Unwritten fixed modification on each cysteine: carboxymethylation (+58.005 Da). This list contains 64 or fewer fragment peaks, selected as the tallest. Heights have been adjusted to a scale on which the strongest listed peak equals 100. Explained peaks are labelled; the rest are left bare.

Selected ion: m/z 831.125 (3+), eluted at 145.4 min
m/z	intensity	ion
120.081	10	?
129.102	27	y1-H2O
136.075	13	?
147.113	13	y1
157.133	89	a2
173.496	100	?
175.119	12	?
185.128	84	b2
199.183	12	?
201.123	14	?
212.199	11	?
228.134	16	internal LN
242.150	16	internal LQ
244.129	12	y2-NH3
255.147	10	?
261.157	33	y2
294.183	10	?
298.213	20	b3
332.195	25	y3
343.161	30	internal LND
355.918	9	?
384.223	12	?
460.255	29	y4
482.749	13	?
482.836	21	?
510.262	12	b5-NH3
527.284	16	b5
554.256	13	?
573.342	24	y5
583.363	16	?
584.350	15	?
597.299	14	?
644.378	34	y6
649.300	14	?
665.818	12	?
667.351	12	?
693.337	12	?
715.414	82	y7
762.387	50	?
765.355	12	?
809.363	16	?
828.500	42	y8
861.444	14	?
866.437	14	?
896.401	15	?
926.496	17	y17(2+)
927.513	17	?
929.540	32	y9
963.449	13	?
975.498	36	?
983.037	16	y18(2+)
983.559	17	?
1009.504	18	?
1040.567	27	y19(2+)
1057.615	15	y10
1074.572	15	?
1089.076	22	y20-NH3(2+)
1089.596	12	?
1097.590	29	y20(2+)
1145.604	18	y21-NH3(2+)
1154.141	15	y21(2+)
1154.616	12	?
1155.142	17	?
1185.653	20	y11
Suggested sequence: ALLNDIESSHLLQQTIAALQANK
Confidence: 0.99
Modifications: none; Formula: C108H183N31O36; Share of listed intensity explained: 56%; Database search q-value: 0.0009; Protein match: Rho GTPase-activating protein 29 (ARHGAP29, Q52LW3); Position in protein: 266-288

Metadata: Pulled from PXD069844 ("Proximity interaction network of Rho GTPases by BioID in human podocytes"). The material is from Homo sapiens. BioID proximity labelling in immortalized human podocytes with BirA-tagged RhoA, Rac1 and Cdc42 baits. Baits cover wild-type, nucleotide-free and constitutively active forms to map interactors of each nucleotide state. Sample conditions: material: immortalized podocytes, streptavidin pulldown. Digest: trypsin. Mass spectrometer: Orbitrap Fusion.